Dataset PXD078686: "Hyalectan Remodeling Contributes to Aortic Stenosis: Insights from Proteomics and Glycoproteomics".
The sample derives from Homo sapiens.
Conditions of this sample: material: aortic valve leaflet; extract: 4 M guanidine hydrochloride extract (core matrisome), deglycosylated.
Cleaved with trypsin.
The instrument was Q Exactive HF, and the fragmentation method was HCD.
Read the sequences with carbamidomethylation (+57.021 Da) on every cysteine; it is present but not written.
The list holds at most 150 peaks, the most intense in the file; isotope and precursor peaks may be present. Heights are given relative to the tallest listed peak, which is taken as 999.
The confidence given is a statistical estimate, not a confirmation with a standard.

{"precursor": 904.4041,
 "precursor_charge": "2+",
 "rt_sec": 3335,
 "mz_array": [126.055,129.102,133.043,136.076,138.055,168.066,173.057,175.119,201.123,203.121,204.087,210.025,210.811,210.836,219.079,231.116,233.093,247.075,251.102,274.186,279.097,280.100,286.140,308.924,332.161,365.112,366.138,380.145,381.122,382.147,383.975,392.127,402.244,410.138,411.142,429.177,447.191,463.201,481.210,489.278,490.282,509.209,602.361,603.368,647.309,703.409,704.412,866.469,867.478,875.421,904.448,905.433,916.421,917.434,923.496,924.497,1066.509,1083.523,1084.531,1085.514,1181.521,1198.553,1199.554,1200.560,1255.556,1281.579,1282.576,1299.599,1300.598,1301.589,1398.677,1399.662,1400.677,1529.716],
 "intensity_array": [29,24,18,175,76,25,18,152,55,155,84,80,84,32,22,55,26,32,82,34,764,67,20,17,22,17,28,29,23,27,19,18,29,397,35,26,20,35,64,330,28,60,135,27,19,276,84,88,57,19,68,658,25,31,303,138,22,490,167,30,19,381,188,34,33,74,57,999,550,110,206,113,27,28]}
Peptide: YDMVTDCGYTISQVR (prob. 99%)
Modifications: only the fixed ones | Molecular formula: C76H118N20O27S2 | Calculated mass: 1806.7917 Da | Matched intensity: 79% | Protein: Olfactomedin-like protein 3 (OLFML3, Q9NRN5) | Protein positions: 129-143 | Species: Homo sapiens | Measured neutral mass: 1806.794 Da
Interpreted peaks: y1 = 175.119; y2 = 274.186; y3 = 402.244; y4 = 489.278; y5 = 602.361; y6 = 703.409; y7 = 866.469; y8 = 923.496; y9 = 1083.523; y10 = 1198.553; y11 = 1299.599; y12 = 1398.677; y13 = 1529.716; b2 = 279.097; b3 = 410.138; b4 = 509.209; y9-NH3 = 1066.509; y10-NH3 = 1181.521; y11-H2O = 1281.579; b3-H2O = 392.127; a2 = 251.102; a3 = 382.147; a4 = 481.210; internal VT = 201.123; internal MV-CO = 203.121; internal DM-CO = 219.079; internal MV = 231.116; internal DM = 247.075; internal MVT = 332.161; internal CGY = 381.122; internal DMVT = 447.191; Imm-C(cam) = 133.043; Imm-Y = 136.076; b2 isotope = 280.100; b3 isotope = 411.142; y4 isotope = 490.282; y5 isotope = 603.368; y6 isotope = 704.412; y7 isotope = 867.478; y8 isotope = 924.497; y9 isotope = 1084.531; y10 isotope = 1199.554; y10 2nd isotope = 1200.560; y11-H2O isotope = 1282.576; y11 isotope = 1300.598